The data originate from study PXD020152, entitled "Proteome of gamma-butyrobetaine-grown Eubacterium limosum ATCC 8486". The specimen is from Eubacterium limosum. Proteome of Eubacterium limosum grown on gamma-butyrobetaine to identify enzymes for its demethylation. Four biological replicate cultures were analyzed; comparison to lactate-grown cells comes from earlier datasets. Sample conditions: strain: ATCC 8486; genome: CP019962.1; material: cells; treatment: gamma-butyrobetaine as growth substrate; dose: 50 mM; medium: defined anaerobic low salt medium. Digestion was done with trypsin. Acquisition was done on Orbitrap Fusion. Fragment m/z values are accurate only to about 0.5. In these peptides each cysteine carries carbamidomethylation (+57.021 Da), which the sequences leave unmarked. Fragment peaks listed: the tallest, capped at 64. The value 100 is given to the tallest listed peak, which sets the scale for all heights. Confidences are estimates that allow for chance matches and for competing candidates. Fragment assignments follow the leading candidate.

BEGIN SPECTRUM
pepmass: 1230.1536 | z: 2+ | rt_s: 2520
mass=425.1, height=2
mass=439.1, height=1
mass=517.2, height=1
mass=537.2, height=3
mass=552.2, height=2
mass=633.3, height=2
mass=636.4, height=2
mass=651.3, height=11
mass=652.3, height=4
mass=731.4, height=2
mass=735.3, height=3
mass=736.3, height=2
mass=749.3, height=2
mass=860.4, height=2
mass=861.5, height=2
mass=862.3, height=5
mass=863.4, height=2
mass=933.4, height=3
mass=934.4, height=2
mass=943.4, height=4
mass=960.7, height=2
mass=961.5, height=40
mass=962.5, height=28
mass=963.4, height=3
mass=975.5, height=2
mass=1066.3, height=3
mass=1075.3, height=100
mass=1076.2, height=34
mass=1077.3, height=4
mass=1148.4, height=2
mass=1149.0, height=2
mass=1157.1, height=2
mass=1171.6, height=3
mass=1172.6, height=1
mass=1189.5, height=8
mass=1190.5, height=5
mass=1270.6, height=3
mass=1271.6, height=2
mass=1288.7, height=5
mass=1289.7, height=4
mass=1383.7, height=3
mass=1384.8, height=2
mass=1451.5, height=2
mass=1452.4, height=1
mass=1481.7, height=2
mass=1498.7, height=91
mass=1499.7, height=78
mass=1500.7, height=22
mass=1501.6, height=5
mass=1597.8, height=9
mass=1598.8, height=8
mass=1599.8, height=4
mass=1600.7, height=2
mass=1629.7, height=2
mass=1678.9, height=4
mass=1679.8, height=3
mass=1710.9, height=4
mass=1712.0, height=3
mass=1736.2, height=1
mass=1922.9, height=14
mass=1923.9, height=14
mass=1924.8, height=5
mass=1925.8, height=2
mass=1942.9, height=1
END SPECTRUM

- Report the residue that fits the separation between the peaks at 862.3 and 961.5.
  The interval measures 99.2 and matches valine (V), residue mass 99.1.

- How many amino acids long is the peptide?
  Residues: 21.

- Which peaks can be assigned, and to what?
  y4 (517.2) | b4 (537.2) | y7 (860.4) | b7 (862.3) | b7 isotope (863.4) | a8 (933.4) | b8-H2O (943.4) | b8 (961.5) | b8 isotope (962.5) | y19 2+ (1075.3) | y10 (1189.5) | y10 isotope (1190.5) | y11 (1288.7) | y11 isotope (1289.7) | y13 (1498.7) | y13 isotope (1499.7) | y14 (1597.8) | y14 isotope (1598.8) | y17 (1922.9) | y17 isotope (1923.9) | b17 (1942.9)

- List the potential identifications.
  YFPEPDLVPIVITDETIEQIK
Match confidence: 99%
Not ruled out: none

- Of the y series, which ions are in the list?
  y4, y7, y10, y11, y13, y14, y17 and y19.